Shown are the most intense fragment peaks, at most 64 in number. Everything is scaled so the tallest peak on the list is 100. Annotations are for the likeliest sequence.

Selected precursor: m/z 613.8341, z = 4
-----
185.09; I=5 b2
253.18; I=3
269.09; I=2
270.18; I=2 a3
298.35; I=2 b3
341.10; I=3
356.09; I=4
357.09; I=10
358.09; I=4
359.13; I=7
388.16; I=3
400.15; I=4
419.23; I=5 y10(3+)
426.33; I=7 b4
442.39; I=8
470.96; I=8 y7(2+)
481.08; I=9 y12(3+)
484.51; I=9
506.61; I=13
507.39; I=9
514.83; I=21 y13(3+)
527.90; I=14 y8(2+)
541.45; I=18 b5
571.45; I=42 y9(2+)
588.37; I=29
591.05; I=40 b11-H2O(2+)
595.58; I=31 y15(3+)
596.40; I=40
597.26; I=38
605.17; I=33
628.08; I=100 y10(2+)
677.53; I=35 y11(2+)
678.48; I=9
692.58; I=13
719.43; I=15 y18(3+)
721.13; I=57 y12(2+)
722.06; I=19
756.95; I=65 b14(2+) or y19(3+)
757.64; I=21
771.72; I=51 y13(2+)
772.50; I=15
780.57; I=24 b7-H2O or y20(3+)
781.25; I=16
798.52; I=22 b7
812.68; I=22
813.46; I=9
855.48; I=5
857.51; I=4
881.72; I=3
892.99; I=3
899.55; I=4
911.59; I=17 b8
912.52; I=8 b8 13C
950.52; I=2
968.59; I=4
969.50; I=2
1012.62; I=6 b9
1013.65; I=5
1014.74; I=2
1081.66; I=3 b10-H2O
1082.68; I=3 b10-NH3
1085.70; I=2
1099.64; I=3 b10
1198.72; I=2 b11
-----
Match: IALQDKEITSVLSNLHE(+57.02)SNKR
Certainty: outside chance
Runners-up: IALQDKEITSVLSNLH(+57.02)ESNKR (outside chance); IALQDKEITSVLSNLHESNK(+57.02)R (outside chance)

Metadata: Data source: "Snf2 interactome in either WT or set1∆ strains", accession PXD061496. Source species: Saccharomyces cerevisiae. The study asks whether the histone H3K4 methyltransferase complex SET1C/COMPASS interacts with and methylates the SWI/SNF remodeler subunit Snf2 in vivo. GFP-tagged Snf2 was affinity-purified with GFP nanobodies from wild-type and set1 deletion yeast strains (three biological replicates each, plus untagged controls), and co-purifying proteins and modifications were identified by LC-MS/MS. Conditions of this sample: material: Snf2-GFP affinity purification; extract: GFP nanobody pull-down, in-gel trypsin digest. The proteins were cleaved with trypsin. The instrument was Orbitrap Fusion. Fragment masses are of low resolution, good to about 0.5 m/z.